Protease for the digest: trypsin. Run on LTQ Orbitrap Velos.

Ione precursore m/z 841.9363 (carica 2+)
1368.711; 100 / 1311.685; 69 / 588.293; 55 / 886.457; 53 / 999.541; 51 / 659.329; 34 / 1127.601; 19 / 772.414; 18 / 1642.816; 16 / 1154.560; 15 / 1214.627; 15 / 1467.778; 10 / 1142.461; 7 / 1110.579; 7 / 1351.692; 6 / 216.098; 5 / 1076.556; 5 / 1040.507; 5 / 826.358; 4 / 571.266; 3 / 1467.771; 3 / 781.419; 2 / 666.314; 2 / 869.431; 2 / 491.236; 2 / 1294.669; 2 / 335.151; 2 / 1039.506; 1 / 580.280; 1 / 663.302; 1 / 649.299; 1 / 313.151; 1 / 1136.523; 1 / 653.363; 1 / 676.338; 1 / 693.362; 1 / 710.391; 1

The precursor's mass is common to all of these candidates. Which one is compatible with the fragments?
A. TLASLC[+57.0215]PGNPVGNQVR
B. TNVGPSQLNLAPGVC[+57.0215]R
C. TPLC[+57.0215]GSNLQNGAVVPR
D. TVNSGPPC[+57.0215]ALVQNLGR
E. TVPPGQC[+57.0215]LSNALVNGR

Answer: B, TNVGPSQLNLAPGVC[+57.0215]R. b and y ions matched to peaks: 1 for A, 13 for B, 0 for C, 2 for D and 1 for E.

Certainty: confident, 99%
Annotation: 216.098 b2 | 313.151 int. PSQ | 335.151 y2 | 491.236 y4 | 571.266 y5-NH3 | 588.293 y5 | 653.363 int. PSQLNL | 659.329 y6 | 676.338 y13-NH3^2 | 772.414 y7 | 869.431 y8-NH3 | 886.457 y8 | 999.541 y9 | 1110.579 y10-NH3 | 1127.601 y10 | 1214.627 y11 | 1294.669 y12-NH3 | 1311.685 y12 | 1368.711 y13 | 1467.771 y14